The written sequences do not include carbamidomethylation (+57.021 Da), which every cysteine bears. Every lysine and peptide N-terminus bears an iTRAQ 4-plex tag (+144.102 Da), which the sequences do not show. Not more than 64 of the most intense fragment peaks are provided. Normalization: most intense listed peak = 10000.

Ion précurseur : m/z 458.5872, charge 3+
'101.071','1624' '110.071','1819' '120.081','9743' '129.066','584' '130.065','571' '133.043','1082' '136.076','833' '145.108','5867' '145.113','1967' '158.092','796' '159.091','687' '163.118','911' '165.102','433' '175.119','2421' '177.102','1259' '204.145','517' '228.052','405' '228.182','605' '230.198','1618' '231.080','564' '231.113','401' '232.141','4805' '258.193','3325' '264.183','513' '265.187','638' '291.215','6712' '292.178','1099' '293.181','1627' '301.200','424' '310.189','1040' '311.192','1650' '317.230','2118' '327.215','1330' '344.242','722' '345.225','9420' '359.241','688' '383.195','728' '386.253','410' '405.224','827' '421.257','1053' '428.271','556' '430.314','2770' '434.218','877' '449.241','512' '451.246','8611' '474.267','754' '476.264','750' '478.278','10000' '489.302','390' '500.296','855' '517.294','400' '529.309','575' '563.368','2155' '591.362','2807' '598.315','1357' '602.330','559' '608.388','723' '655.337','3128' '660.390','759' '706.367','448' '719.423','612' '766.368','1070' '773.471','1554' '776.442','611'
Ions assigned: 291.215 = y1 +K | 451.246 = y2 +C | 598.315 = y3 +F | 655.337 = y4 +G | 258.193 = b1 +L | 421.257 = b2 +Y | 478.278 = b3 +G | 591.362 = b4 +I | 719.423 = b5 +Q | 776.442 = b6 +G | 434.218 = y2-NH3 | 766.368 = y5-NH3 | 230.198 = a1 | 563.368 = a4 | 101.071 = imm Q | 120.081 = imm F | 133.043 = imm C(cam) | 136.076 = imm Y | 145.108 = tag ion
Peptide matches:
1) LYGIQGFCK [very strong]
Mods: only the fixed ones; Molecular formula: C58[13C]6H100N14[15N]2O15S; Monoisotopic mass: 1372.7417 Da; Error: -1.4 ppm; Share of listed intensity explained: 54%; Cleavages seen: 8 of 8; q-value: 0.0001; Protein's organism: Mus musculus; Observed mass: 1372.740 Da; Stretches of unproven order: none

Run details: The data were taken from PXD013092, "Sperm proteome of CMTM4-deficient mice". Sampled organism(s): Mus musculus. Conditions of this sample: material: sperm; itraq mix: Cmtm4 knockout and wild type. The proteins had been digested by trypsin. The mass spectrometer used for acquisition was Q Exactive.